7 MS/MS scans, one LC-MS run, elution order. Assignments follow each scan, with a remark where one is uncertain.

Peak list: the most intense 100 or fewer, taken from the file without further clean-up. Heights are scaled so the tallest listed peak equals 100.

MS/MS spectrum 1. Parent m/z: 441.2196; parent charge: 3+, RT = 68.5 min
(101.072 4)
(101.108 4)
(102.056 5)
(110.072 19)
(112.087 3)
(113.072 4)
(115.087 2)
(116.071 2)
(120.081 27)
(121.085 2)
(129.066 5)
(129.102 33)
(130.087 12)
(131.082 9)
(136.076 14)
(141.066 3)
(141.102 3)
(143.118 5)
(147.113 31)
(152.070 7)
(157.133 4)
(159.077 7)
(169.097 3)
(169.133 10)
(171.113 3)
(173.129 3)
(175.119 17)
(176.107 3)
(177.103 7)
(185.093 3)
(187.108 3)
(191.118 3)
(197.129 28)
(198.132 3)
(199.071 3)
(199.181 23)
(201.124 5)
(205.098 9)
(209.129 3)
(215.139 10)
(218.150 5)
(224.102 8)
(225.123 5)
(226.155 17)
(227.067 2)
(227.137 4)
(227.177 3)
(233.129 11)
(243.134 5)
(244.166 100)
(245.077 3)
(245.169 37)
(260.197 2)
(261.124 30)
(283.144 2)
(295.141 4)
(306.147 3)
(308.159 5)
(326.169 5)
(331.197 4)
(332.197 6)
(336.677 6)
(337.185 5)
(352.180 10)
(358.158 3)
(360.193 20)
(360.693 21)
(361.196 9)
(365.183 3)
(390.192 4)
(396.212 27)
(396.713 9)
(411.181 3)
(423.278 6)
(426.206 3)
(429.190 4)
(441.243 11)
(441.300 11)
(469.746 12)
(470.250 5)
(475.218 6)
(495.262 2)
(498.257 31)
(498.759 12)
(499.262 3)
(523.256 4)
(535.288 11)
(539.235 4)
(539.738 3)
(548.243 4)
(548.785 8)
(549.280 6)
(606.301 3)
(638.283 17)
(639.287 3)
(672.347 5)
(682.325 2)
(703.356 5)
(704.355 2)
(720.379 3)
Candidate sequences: no reliable match

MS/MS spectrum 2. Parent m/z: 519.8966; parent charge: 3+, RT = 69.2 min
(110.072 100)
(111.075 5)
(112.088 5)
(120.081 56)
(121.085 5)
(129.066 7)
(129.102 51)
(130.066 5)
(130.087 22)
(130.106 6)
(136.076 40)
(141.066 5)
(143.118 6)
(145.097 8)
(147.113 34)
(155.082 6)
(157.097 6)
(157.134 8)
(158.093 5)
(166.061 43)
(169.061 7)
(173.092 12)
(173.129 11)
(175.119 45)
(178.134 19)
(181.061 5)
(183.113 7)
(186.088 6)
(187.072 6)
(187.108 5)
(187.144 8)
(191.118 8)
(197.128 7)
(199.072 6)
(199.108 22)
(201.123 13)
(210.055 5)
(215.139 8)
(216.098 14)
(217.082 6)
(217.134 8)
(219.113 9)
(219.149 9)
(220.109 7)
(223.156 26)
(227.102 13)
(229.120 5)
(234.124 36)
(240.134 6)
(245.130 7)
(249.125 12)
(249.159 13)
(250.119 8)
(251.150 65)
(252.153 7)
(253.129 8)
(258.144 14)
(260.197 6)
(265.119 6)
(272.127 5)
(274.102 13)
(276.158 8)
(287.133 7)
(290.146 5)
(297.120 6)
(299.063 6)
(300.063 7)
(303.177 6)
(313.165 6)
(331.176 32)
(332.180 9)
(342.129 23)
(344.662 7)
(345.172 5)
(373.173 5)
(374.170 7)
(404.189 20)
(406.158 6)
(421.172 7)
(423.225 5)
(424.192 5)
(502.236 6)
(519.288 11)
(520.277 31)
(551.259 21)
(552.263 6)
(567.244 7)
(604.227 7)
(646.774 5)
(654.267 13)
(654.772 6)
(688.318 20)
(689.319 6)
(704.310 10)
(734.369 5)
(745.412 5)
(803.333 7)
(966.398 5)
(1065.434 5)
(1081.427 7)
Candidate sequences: none found

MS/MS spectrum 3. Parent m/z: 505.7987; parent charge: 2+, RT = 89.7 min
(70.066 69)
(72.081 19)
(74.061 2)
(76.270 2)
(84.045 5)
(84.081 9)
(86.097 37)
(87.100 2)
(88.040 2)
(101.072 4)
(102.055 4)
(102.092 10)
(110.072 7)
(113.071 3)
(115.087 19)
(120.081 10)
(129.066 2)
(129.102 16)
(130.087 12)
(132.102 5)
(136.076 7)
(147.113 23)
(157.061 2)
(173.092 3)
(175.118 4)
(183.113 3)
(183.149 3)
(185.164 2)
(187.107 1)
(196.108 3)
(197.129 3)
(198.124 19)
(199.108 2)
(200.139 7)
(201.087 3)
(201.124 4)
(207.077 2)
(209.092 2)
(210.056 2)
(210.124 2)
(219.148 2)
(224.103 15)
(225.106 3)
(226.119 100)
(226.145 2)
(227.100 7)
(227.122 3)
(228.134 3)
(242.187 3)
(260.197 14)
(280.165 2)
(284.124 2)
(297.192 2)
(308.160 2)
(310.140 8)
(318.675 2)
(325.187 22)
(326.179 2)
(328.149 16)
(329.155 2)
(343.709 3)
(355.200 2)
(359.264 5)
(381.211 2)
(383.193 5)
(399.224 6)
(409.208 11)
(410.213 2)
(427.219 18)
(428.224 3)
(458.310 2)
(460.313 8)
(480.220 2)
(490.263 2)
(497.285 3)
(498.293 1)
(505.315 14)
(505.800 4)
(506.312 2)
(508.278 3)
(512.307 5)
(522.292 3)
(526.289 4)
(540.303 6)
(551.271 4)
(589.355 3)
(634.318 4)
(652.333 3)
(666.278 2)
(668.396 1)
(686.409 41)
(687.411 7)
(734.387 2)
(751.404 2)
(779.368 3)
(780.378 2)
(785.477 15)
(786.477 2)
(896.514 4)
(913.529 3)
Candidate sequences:
1. PQVPETVLK - 99%
Ion assignments:
147.113,y1
260.197,y2
359.264,y3
460.313,y4
589.355,y5
686.409,y6
343.709,y6(2+)
785.477,y7
913.529,y8
226.119,b2
325.187,b3
652.333,b6
751.404,b7
129.102,y1-H2O
130.087,y1-NH3
242.187,y2-H2O
668.396,y6-H2O
896.514,y8-NH3
209.092,b2-NH3
308.160,b3-NH3
634.318,b6-H2O
198.124,a2
297.192,a3
497.285,precursor-NH3(2+)
505.800,precursor(2+)
183.113,internal TV-H2O
197.129,internal VP
200.139,internal QV-CO
201.124,internal TV
228.134,internal QV
310.140,internal PET-H2O
328.149,internal PET
427.219,internal VPET
540.303,internal PETVL
70.066,imm. P
72.081,imm. V
74.061,imm. T
84.045,imm. E-H2O
84.081,imm. K-NH3
86.097,imm. L/I
101.072,imm. Q
102.055,imm. E
87.100,imm. L/I isotope
227.122,b2 isotope
329.155,internal PET isotope
428.224,internal VPET isotope
687.411,y6 isotope
786.477,y7 isotope

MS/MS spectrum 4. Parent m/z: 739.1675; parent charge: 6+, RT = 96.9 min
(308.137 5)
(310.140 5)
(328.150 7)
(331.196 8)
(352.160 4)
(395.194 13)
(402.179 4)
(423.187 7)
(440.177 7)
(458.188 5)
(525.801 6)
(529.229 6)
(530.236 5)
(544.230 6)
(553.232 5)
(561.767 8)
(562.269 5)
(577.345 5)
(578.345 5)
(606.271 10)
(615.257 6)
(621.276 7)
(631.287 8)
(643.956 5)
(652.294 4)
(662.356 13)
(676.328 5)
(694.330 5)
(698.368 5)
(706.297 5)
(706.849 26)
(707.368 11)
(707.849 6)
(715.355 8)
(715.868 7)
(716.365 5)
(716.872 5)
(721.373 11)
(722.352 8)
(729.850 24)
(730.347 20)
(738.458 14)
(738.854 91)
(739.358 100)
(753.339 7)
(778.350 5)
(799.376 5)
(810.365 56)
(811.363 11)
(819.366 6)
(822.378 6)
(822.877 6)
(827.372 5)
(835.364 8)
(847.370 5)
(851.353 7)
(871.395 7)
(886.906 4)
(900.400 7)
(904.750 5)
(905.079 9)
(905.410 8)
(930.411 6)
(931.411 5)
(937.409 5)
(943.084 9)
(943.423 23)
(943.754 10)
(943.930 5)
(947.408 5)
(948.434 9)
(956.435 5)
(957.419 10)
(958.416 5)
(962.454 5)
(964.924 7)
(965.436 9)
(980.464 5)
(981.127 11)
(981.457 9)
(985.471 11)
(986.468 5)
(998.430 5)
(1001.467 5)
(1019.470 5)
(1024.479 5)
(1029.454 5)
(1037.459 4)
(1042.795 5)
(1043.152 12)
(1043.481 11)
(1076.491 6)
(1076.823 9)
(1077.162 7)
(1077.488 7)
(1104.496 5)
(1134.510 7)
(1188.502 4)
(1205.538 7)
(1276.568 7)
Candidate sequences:
1. TTGYPETSEAYTGELDTTDRTHDLEGTSFEHGEHPAYSPK at M+3 - 90%
Ion assignments:
331.196,y3
662.356,y6
985.471,y9
561.767,y10(2+)
822.378,y15(2+)
886.906,y16(2+)
943.423,y17(2+)
904.750,y24(3+)
943.084,y25(3+)
1042.795,y28(3+)
1076.491,y29(3+)
423.187,b4
1037.459,b10
819.366,b8-H2O
1205.538,b22-NH3(2+)
395.194,a4
562.269,y10(2+) isotope
822.877,y15(2+) isotope
905.079,y24(3+) isotope
905.410,y24(3+) 2nd isotope
943.930,y17(2+) isotope
986.468,y9 isotope
1076.823,y29(3+) isotope
1077.162,y29(3+) 2nd isotope
1077.488,y29(3+) 3rd isotope

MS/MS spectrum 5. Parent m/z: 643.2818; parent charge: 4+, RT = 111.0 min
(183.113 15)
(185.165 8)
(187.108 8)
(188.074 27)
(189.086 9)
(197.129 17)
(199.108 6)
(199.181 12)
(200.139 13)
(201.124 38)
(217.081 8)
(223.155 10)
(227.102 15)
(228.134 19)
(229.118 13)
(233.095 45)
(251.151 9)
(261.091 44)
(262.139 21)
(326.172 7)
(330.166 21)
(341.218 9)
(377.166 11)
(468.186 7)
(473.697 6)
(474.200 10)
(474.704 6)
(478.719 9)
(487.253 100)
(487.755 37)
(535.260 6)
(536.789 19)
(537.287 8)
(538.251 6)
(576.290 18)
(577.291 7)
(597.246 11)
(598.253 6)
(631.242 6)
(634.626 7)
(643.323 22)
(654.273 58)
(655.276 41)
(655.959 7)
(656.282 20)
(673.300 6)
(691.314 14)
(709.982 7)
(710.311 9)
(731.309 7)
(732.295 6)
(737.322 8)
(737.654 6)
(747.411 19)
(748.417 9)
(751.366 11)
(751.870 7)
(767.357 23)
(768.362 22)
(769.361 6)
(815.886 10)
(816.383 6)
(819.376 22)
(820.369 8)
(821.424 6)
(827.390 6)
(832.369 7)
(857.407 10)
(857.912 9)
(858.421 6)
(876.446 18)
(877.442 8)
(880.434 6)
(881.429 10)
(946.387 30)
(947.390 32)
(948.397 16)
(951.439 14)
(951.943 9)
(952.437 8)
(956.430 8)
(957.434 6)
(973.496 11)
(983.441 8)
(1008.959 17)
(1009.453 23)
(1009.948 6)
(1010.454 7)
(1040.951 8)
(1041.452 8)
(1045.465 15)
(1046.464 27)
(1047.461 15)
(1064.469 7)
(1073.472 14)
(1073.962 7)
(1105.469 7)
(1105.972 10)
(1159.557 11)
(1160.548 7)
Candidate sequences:
1. MEVEDGMM(ox)EFREIHQDTWNR at M+1 - 90%
2. MEVEDGM(ox)MEFREIHQDTWNR at M+1 - 10%
Ion assignments, assuming the first:
576.290,y4
691.314,y5
819.376,y6
956.430,y7
478.719,y7(2+)
535.260,y8(2+)
751.366,y11(2+)
815.886,y12(2+)
983.441,y15(2+)
655.959,y15(3+)
1040.951,y16(2+)
1105.469,y17(2+)
737.322,y17(3+)
261.091,b2
673.300,y5-H2O
951.439,y15-CH4SO(2+)
1073.472,y17-CH4SO(2+)
233.095,a2
577.291,y4 isotope
737.654,y17(3+) isotope
751.870,y11(2+) isotope
816.383,y12(2+) isotope
951.943,y15-CH4SO(2+) isotope
952.437,y15-CH4SO(2+) 2nd isotope
957.434,y7 isotope
1041.452,y16(2+) isotope
1105.972,y17(2+) isotope

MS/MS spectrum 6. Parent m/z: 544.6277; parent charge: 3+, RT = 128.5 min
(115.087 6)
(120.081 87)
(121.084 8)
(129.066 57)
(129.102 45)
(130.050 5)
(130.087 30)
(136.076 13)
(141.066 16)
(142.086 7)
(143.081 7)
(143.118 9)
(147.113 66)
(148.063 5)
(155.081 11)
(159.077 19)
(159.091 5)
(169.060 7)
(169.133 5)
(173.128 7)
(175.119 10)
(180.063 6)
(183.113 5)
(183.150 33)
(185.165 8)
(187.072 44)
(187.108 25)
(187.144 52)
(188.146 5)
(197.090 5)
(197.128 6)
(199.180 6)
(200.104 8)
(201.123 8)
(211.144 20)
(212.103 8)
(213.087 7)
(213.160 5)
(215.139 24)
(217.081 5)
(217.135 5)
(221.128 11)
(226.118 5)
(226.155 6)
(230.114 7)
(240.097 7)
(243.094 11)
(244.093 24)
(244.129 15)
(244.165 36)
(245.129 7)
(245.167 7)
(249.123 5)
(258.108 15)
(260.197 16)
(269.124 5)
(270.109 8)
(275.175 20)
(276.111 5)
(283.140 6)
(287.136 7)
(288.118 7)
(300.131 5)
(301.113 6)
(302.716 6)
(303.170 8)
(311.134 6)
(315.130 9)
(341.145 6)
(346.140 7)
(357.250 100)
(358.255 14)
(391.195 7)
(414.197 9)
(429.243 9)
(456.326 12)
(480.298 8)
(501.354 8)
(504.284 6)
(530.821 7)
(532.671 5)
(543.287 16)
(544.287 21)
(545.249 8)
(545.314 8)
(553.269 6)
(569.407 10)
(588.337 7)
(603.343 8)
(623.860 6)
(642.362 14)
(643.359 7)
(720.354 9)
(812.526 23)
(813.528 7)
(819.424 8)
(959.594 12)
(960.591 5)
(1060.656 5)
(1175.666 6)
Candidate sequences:
1. AGEGAADTFGK(cm)LVPIK - 75%
2. anything else - 25%
Ion assignments:
147.113,y1
260.197,y2
357.250,y3
569.407,y5
812.526,y7
959.594,y8
480.298,y8(2+)
530.821,y9(2+)
1175.666,y10
588.337,y10(2+)
623.860,y11(2+)
129.066,b2
258.108,b3
315.130,b4
129.102,y1-H2O
130.087,y1-NH3
240.097,b3-H2O
230.114,a3
287.136,a4
200.104,internal GAA
244.093,internal GEG
270.109,internal ADT-H2O
288.118,internal ADT
391.195,internal FGK(cm)
504.284,internal FGK(cm)L
120.081,imm. F
121.084,imm. F isotope
358.255,y3 isotope
813.528,y7 isotope
960.591,y8 isotope

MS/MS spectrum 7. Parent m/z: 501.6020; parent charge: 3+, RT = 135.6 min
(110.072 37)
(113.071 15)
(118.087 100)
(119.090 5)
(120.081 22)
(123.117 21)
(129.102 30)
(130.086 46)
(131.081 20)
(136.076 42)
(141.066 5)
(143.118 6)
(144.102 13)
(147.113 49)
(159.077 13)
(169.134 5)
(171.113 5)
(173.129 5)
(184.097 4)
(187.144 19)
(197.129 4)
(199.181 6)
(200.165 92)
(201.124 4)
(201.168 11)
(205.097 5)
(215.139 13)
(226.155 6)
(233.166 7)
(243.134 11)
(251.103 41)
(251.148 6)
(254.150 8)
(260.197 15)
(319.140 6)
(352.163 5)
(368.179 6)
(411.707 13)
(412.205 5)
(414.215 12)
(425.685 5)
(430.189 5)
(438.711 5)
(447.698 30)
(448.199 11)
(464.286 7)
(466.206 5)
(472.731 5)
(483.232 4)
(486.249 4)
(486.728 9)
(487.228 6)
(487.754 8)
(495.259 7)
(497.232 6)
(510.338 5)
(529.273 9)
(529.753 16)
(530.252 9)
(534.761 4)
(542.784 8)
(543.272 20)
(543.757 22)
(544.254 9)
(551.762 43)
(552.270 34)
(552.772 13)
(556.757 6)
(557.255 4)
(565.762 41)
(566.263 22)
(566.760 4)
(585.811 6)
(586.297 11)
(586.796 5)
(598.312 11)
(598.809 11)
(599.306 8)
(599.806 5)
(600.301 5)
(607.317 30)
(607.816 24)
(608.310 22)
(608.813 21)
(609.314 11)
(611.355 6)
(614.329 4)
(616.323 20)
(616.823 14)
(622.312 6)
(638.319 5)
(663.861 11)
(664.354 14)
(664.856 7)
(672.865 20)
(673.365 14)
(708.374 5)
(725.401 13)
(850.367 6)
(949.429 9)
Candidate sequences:
1. GTIEILNDVHLIK with a calcium ion in place of two protons (+37.947 Da); the site is not settled - 90%
Ion assignments:
147.113,y1
260.197,y2
187.144,y3(2+)
510.338,y4
495.259,y8(2+)
616.323,y10(2+)
672.865,y11(2+)
159.077,b2
565.762,b10(2+)
129.102,y1-H2O
130.086,y1-NH3
486.249,y8-H2O(2+)
607.317,y10-H2O(2+)
663.861,y11-H2O(2+)
664.354,y11-NH3(2+)
141.066,b2-H2O
254.150,b3-H2O
556.757,b10-H2O(2+)
131.081,a2
110.072,imm. H
557.255,b10-H2O(2+) isotope
566.263,b10(2+) isotope
566.760,b10(2+) 2nd isotope
607.816,y10-H2O(2+) isotope
616.823,y10(2+) isotope
664.856,y11-NH3(2+) isotope
673.365,y11(2+) isotope

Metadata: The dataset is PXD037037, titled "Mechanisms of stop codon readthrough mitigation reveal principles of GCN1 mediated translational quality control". The study's record names Caenorhabditis elegans and Homo sapiens. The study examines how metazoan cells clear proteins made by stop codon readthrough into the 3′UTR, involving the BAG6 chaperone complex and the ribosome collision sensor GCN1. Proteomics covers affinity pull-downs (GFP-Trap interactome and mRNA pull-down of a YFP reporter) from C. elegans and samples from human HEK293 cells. The proteins underwent trypsin digestion. Spectra were acquired by HCD fragmentation; the instrument was Q Exactive HF.